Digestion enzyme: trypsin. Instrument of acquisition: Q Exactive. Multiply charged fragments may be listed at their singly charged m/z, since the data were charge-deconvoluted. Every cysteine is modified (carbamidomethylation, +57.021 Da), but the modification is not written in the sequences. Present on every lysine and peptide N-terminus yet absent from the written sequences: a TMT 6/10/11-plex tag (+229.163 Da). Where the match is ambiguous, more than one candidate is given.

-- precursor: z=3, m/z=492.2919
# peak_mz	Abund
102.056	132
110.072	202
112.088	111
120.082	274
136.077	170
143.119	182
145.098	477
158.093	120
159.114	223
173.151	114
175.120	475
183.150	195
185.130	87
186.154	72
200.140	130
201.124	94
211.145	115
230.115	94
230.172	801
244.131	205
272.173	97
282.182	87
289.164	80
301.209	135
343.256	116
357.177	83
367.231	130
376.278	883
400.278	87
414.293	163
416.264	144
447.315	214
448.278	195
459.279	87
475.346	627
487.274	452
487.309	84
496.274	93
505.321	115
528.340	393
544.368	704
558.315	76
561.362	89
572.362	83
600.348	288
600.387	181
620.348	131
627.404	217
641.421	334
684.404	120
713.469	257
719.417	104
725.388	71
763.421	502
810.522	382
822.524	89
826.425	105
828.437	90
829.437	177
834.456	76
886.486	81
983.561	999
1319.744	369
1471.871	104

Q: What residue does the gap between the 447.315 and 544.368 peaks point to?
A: Gap of 97.053 observed, consistent with residue mass 97.053 for proline (P).

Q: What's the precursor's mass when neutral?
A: 1473.854 Da, where the mass equals 3 times (m/z − 1.00728).

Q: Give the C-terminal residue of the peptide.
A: The residue is lysine (K).

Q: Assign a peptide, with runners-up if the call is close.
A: AFLSDAPPAK (firm, 99%)

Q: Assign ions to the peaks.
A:
376.278  y1
447.315  y2
544.368  y3
641.421  y4
301.209  b1
448.278  b2
561.362  b3
763.421  b5
834.456  b6
120.082  imm F
230.172  tag ion

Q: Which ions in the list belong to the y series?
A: y1, y2, y3 and y4.

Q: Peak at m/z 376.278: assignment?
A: Ion: y1. m/z: 376.278. Corresponds to the last residue (K), charge 1+.

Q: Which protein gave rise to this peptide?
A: Chromosome partition protein Smc (smc, Q0KA09), residues 559 to 568.

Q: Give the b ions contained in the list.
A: b1, b2, b3, b5 and b6.